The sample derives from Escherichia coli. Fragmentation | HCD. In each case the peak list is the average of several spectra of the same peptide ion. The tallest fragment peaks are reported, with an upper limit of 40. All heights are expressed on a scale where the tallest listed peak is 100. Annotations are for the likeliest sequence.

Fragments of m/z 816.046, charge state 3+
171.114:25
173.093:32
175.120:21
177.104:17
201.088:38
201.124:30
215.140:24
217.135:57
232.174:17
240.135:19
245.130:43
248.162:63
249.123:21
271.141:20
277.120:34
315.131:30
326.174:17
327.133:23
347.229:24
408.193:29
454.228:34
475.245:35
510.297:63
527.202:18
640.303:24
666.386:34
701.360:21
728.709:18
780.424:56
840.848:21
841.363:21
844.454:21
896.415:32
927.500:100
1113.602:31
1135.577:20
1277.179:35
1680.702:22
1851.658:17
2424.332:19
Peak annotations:
| m/z | ion |
|---|---|
| 248.162 | y2 +TK |
| 347.229 | y3 +V |
| 510.297 | y4 +Y |
| 666.386 | y6 +GV |
| 780.424 | y7 +N |
| 927.500 | y8 +F |
| 1113.602 | y10 +SV |
| 201.088 | b2 +AE |
| 315.131 | b3 +N |
| 640.303 | b6 +PDI |
| 173.093 | a2 |
| 201.124 | int(VT) |
| 249.123 | int(Q(deam)F-CO) |
| 271.141 | int(NGV) |
| 277.120 | int(Q(deam)F) |
| 326.174 | int(PDI) |
| 327.133 | int(NPD) |
| 454.228 | int(PDIQ) |
Putative peptide: AENPDIQQ(deam)FEC(cam)SVFNGVYVTK - 0.40; AENPDIQ(deam)QFEC(cam)SVFNGVYVTK - 0.40; AEN(deam)PDIQQFEC(cam)SVFNGVYVTK - 0.15
The site of the modification is ambiguous.
Protein's organism: Escherichia coli